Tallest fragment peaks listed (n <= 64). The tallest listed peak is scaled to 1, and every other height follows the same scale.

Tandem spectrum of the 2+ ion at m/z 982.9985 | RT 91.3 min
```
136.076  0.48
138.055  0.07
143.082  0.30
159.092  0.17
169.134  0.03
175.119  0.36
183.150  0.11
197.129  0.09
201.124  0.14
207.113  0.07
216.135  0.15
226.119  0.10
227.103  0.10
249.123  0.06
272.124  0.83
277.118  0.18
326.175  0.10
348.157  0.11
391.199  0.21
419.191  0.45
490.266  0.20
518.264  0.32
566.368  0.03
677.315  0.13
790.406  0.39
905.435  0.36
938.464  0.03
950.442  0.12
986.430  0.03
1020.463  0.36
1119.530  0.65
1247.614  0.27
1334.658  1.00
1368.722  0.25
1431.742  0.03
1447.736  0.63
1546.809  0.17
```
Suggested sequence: AAEFVISKVDDLMNWAR, probability 0.99
Mods: none; Elemental formula: C88H137N23O26S; Precursor mass error: -0.1 ppm; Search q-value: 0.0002; Taxon: Arabidopsis thaliana; Measured neutral mass: 1963.982 Da; Residues whose order the peaks leave open: M13-A16
Labelled peaks:
ion	m/z
y11	1334.658
b3	272.124
y9	1119.530
y12	1447.736
b4	419.191
y6	790.406
y7	905.435
y8	1020.463
y1	175.119
b5	518.264
b2	143.082
y10	1247.614
a4	391.199
a5	490.266
internal EF	277.118
Imm-W	159.092
y13	1546.809
internal SK	216.135
internal IS	201.124
y5	677.315
internal AEF	348.157
internal EF-CO	249.123
y16-H2O 2+	938.464

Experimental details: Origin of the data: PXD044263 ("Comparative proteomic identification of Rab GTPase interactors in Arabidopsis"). Sample species: Arabidopsis thaliana. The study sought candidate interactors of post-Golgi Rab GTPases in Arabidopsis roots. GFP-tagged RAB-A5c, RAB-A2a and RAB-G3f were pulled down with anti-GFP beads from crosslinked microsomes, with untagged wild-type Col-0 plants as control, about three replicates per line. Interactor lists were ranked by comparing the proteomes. The sample: strain: Col-0; material: roots; treatment: naphthyl acetic acid; dose: 5 µM; time: 3 days after treatment (17 days growth); medium: 0.3x Murashige and Skoog, 1% sucrose, liquid; extract: anti-GFP co-immunoprecipitation of crosslinked microsomes. Digestion was done with trypsin. The mass spectrometer used for acquisition was Q Exactive.